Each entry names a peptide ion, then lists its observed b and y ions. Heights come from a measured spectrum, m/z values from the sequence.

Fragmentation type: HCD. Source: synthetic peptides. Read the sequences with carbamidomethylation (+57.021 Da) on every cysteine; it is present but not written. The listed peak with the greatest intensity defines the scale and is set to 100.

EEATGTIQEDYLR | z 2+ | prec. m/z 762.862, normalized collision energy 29
175.119; 23.0 y1 | 259.092; 67.0 b2 | 288.203; 15.0 y2 | 330.130; 34.0 b3 |
412.201; 4.0 y6++ | 431.177; 12.0 b4 | 451.266; 32.0 y3 | 468.743; 6.0 y7++ |
488.199; 4.0 b5 | 519.267; 3.0 y8++ | 547.777; 3.0 y9++ | 566.293; 29.0 y4 |
598.301; 13.0 y10++ | 633.820; 10.0 y11++ | 695.336; 45.0 y5 | 702.330; 2.0 b7 |
823.394; 100.0 y6 | 936.479; 54.0 y7 | 1037.526; 27.0 y8 | 1094.548; 77.0 y9 |
1195.595; 43.0 y10 | 1266.632; 28.0 y11

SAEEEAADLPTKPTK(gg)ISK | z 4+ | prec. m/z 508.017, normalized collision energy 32
147.113; 5.0 y1 | 159.076; 9.0 b2 | 234.145; 9.0 y2 | 288.119; 7.0 b3 |
347.229; 4.0 y3 | 371.892; 21.0 y9+++ | 394.237; 3.0 y6++ | 417.162; 7.0 b4 |
458.285; 13.0 y7++ | 508.809; 7.0 y8++ | 546.204; 11.0 b5 | 557.335; 100.0 y9++ |
589.367; 2.0 y4 | 613.877; 12.0 y10++ | 617.241; 15.0 b6 | 671.390; 13.0 y11++ |
688.278; 6.0 b7 | 690.414; 3.0 y5 | 706.909; 7.0 y12++ | 742.428; 5.0 y13++ |
787.467; 54.0 y6 | 803.305; 12.0 b8 | 806.949; 2.0 y14++ | 915.562; 9.0 y7 |
1016.610; 7.0 y8 | 1113.663; 4.0 y9

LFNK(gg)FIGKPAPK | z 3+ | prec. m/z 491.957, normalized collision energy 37
147.113; 15.0 y1 | 244.166; 100.0 y2 | 261.160; 20.0 b2 | 315.203; 11.0 y3 |
375.203; 5.0 b3 | 412.255; 84.0 y4 | 540.350; 8.0 y5 | 550.335; 14.0 y9++ |
597.372; 64.0 y6 | 607.356; 10.0 y10++ | 617.341; 10.0 b4 | 680.890; 6.0 y11++ |
710.456; 49.0 y7 | 764.409; 9.0 b5 | 857.524; 53.0 y8 | 1099.662; 6.0 y9

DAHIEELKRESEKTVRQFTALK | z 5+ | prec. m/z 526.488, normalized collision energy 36
147.113; 100.0 y1 | 187.071; 12.0 b2 | 260.197; 20.0 y2 | 324.130; 72.0 b3 |
331.234; 8.0 y3 | 355.213; 2.0 y9+++ | 397.912; 4.0 y10+++ | 432.282; 6.0 y4 |
436.890; 2.0 b11+++ | 437.214; 16.0 b4 | 469.937; 5.0 y12+++ | 479.904; 2.0 b12+++ |
481.793; 16.0 y8++ | 522.602; 11.0 b13+++ | 532.317; 55.0 y9++ | 546.793; 6.0 b9++ |
556.285; 6.0 b14+++ | 564.985; 4.0 y14+++ | 566.257; 13.0 b5 | 589.307; 4.0 b15+++ |
596.364; 12.0 y10++ | 607.683; 14.0 y15+++ | 641.341; 2.0 b16+++ | 645.378; 12.0 y16+++ |
654.831; 2.0 b11++ | 684.027; 2.0 b17+++ | 688.392; 14.0 y17+++ | 695.299; 10.0 b6 |
704.401; 3.0 y12++ | 707.409; 2.0 y6 | 731.406; 18.0 y18+++ | 733.050; 5.0 b18+++ |
766.733; 17.0 b19+++ | 769.101; 5.0 y19+++ | 783.400; 4.0 b13++ | 790.412; 29.0 b20+++ |
838.466; 4.0 y21+++

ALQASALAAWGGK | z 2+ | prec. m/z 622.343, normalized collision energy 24
147.113; 3.1 y1 | 185.128; 39.8 b2 | 204.134; 5.1 y2 | 261.156; 25.5 y3 |
313.187; 69.4 b3 | 384.224; 31.6 b4 | 430.735; 2.0 y9++ | 447.235; 26.5 y4 |
471.256; 12.2 b5 | 518.272; 35.7 y5 | 530.283; 57.1 y11++ | 542.293; 12.2 b6 |
586.825; 7.1 y12++ | 589.309; 58.2 y6 | 655.377; 9.2 b7 | 702.393; 50.0 y7 |
726.414; 7.1 b8 | 773.430; 43.9 y8 | 797.452; 6.1 b9 | 860.462; 89.8 y9 |
931.500; 100.0 y10 | 983.531; 3.1 b10 | 1059.558; 27.5 y11

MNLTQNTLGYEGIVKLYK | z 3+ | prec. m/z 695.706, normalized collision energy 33
147.113; 28.0 y1 | 246.091; 100.0 b2 | 310.176; 30.0 y2 | 359.175; 18.0 b3 |
410.768; 4.0 y7++ | 423.260; 21.0 y3 | 460.222; 7.0 b4 | 475.289; 3.0 y8++ |
551.355; 28.0 y4 | 556.821; 3.0 y9++ | 585.332; 12.0 y10++ | 588.281; 3.0 b5 |
641.874; 7.0 y11++ | 650.424; 24.0 y5 | 692.398; 5.0 y12++ | 702.324; 2.0 b6 |
749.419; 10.0 y13++ | 763.508; 5.0 y6 | 813.448; 7.0 y14++ | 820.529; 41.0 y7 |
863.972; 16.0 y15++ | 916.456; 3.0 b8 | 920.514; 11.0 y16++ | 949.572; 25.0 y8 |
977.536; 6.0 y17++ | 1112.635; 14.0 y9 | 1169.656; 63.0 y10 | 1282.741; 21.0 y11 |
1383.788; 8.0 y12 | 1497.831; 10.0 y13

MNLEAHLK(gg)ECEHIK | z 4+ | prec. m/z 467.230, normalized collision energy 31
147.113; 28.0 y1 | 246.091; 24.0 b2 | 260.197; 21.0 y2 | 343.668; 4.0 y5++ |
359.175; 4.0 b3 | 397.256; 12.0 y3 | 408.189; 3.0 y6++ | 436.556; 4.0 y9+++ |
460.235; 9.0 y10+++ | 503.249; 8.0 y11+++ | 526.298; 6.0 y4 | 529.258; 20.0 y7++ |
540.944; 21.0 y12+++ | 559.254; 5.0 b5 | 573.936; 9.0 b13+++ | 585.800; 15.0 y8++ |
654.330; 38.0 y9++ | 686.329; 25.0 y5 | 689.848; 72.0 y10++ | 754.370; 100.0 y11++ |
810.912; 24.0 y12++ | 815.372; 27.0 y6 | 1057.510; 14.0 y7 | 1170.594; 11.0 y8

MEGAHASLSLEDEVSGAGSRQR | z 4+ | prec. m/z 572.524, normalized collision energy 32
175.119; 5.0 y1 | 261.090; 9.0 b2 | 263.608; 2.0 b5++ | 299.126; 1.0 b6++ |
302.170; 1.0 y5++ | 303.178; 3.0 y2 | 337.688; 1.0 y6++ | 342.642; 2.0 b7++ |
366.199; 9.0 y7++ | 399.184; 2.0 b8++ | 409.715; 38.0 y8++ | 442.700; 3.0 b9++ |
459.249; 39.0 y9++ | 499.242; 1.0 b10++ | 523.771; 45.0 y10++ | 526.208; 4.0 b5 |
563.763; 3.0 b11++ | 564.283; 3.0 y16+++ | 581.284; 100.0 y11++ | 597.245; 7.0 b6 |
621.277; 1.0 b12++ | 633.649; 10.0 y18+++ | 645.805; 78.0 y12++ | 657.328; 2.0 y19+++ |
676.335; 15.0 y20+++ | 684.277; 7.0 b7 | 702.347; 24.0 y13++ | 719.349; 12.0 y21+++ |
731.391; 2.0 y7 | 735.332; 4.0 b14++ | 745.863; 28.0 y14++ | 797.361; 8.0 b8 |
802.405; 11.0 y15++ | 818.423; 3.0 y8 | 845.921; 19.0 y16++ | 881.440; 14.0 y17++ |
884.393; 28.0 b9 | 997.477; 6.0 b10 | 1126.520; 1.0 b11 | 1241.547; 1.0 b12

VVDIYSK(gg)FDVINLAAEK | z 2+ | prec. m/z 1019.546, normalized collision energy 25
147.113; 13.0 y1 | 199.144; 9.0 b2 | 276.155; 20.0 y2 | 314.171; 100.0 b3 |
347.193; 48.0 y3 | 418.230; 44.0 y4 | 427.255; 60.0 b4 | 531.314; 22.0 y5 |
590.318; 49.0 b5 | 645.357; 59.0 y6 | 677.350; 17.0 b6 | 681.375; 9.0 y11++ |
724.891; 19.0 y12++ | 754.393; 11.0 b12++ | 758.441; 54.0 y7 | 806.422; 46.0 y13++ |
846.454; 10.0 b14++ | 857.509; 25.0 y8 | 862.965; 42.0 y14++ | 919.488; 39.0 b7 |
920.478; 66.0 y15++ | 946.494; 10.0 b16++ | 972.536; 71.0 y9 | 1066.557; 23.0 b8 |
1119.604; 98.0 y10 | 1181.584; 16.0 b9 | 1280.652; 18.0 b10 | 1393.736; 16.0 b11 |
1448.774; 93.0 y12 | 1611.838; 55.0 y13 | 1620.863; 11.0 b13